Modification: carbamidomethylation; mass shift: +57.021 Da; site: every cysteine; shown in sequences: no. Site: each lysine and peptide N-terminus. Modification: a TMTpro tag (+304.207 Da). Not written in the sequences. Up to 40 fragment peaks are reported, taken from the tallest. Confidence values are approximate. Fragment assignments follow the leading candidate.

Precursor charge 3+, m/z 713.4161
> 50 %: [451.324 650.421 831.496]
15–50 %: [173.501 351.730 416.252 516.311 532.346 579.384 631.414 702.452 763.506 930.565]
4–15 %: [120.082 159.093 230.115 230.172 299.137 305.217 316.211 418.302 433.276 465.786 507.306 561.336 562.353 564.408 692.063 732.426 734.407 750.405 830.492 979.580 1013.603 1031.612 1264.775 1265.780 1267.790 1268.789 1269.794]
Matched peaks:
| m/z | ion |
|---|---|
| 451.324 | y1 |
| 579.384 | y2 |
| 650.421 | y3 |
| 763.506 | y4 |
| 979.580 | y6 |
| 418.302 | b1 |
| 532.346 | b2 |
| 631.414 | b3 |
| 702.452 | b4 |
| 831.496 | b5 |
| 930.565 | b6 |
| 1031.612 | b7 |
| 562.353 | y2-NH3 |
| 1013.603 | b7-H2O |
| 230.115 | TQ internal |
| 305.217 | tag ion |
Possible peptides:
  LNVAEVTQSEIAQK, 0.99
Formula: C81[13C]14H162N20[15N]4O30
Theoretical neutral mass: 2137.2240 Da
Explained intensity: 61%
Bond coverage: 12 of 13
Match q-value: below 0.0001
Source protein: Alpha-parvin (Parva, Q9EPC1)
Position in protein: 141-154
Neutral mass: 2137.226 Da

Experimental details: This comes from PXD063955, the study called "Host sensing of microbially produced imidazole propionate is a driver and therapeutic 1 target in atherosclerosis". Origin (species): Mus musculus. Digestion of the proteins employed trypsin. The fragmentation method was HCD, and the measurements were made on Orbitrap Fusion.